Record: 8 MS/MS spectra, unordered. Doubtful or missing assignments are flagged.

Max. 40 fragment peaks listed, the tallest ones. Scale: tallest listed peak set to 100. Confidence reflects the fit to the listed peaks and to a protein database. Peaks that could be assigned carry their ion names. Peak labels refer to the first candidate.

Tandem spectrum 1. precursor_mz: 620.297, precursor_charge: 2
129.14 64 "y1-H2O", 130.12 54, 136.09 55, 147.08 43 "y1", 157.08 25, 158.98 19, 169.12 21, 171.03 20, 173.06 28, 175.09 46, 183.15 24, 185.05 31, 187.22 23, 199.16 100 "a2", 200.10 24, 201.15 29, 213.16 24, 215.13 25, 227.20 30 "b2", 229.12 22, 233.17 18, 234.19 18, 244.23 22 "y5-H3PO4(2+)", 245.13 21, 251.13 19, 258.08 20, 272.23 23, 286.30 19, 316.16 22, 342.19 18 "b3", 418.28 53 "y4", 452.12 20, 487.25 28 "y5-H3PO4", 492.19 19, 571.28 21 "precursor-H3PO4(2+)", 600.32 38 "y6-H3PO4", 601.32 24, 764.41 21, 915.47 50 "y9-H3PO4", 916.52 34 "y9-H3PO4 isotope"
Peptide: LLDEALS[+79.9663]PSSK
Conf.: very strong, 99%
Other possibilities: -

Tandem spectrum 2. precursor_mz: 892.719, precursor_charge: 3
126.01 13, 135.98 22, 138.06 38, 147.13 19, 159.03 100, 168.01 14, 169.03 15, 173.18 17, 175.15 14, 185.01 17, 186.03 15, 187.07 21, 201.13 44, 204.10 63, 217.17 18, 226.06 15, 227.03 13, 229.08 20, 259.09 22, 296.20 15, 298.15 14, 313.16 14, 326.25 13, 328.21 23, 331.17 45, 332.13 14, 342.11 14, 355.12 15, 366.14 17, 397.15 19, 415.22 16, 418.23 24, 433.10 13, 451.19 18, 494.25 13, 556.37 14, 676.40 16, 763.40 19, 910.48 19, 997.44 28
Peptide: no peptide assigned

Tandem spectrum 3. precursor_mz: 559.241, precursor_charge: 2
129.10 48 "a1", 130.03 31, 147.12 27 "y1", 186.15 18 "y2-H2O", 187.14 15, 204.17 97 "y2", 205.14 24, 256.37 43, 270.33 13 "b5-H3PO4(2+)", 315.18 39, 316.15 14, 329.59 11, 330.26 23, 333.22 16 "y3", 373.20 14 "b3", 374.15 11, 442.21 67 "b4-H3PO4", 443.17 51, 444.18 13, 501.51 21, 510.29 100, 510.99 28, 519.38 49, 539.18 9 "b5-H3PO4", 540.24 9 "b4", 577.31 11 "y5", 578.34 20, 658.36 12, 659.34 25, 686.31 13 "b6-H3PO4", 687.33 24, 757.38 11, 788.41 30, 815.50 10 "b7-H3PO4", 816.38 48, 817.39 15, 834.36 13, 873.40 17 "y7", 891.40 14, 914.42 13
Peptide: RSES[+79.9663]PFEGK selected as M+1
Conf.: strong, 95%
Other possibilities: -

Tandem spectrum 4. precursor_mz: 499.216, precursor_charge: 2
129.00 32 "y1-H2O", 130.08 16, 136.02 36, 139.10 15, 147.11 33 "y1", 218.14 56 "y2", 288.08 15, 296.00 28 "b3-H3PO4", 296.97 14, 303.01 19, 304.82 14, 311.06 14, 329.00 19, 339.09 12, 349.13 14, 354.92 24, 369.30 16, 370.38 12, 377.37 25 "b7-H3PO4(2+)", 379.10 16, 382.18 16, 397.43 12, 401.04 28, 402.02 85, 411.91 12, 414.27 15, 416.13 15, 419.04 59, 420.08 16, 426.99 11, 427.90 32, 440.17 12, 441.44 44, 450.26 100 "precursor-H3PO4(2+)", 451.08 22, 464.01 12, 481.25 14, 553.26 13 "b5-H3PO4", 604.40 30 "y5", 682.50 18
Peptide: S[+79.9663]PEKEEAK
Conf.: very strong, 99%
Other possibilities: -

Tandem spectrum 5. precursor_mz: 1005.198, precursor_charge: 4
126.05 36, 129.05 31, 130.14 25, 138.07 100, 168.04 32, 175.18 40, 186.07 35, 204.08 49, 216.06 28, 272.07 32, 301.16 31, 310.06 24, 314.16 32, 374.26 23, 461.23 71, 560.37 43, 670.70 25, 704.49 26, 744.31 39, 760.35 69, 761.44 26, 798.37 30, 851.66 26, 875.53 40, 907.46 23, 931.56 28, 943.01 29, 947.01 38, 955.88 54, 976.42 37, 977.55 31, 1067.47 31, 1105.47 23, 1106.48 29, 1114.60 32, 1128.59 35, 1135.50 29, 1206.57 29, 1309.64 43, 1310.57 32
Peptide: no peptide assigned

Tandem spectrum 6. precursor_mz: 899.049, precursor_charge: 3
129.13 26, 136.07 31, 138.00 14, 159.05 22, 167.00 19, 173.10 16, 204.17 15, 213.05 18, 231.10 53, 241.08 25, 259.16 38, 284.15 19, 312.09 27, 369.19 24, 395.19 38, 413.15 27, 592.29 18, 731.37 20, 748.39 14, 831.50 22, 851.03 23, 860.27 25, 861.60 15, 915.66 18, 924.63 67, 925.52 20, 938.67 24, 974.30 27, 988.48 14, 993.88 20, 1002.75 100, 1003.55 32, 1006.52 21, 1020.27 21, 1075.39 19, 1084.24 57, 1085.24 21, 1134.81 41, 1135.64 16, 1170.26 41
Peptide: no reliable match

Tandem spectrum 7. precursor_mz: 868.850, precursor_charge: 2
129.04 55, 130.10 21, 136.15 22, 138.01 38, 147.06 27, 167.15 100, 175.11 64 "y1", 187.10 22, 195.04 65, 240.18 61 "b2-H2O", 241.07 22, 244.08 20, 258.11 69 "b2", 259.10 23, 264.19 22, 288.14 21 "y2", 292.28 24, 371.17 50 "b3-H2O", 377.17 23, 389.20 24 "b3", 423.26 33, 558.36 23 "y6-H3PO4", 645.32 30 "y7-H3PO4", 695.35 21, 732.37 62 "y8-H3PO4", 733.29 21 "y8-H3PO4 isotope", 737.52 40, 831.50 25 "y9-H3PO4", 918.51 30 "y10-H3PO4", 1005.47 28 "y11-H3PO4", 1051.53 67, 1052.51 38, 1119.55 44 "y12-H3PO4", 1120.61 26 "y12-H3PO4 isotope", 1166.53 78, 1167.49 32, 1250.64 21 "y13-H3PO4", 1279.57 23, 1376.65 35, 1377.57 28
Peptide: EQMMNSSVSSGS[+79.9663]GSLR
Conf.: weak, 40%
Other possibilities: EQMMNSSVSSGSGS[+79.9663]LR (weak, 40%); EQMMNSSVSS[+79.9663]GSGSLR (very weak, 10%)
Positional isomers that this scan does not fully resolve.

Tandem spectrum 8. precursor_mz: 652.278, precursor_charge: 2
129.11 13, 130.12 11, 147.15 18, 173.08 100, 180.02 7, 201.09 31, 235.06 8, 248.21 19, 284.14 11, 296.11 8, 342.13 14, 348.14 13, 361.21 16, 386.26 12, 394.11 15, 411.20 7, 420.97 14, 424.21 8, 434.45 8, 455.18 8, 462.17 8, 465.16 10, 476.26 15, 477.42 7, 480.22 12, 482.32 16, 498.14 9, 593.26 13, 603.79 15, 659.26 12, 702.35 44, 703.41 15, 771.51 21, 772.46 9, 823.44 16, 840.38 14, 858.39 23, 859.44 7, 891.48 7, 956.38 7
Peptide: no peptide assigned

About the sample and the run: The sample material stems from Mus musculus. Spectra were acquired on Orbitrap Fusion Lumos. Fragments were measured at unit resolution, so match them within 0.5 m/z.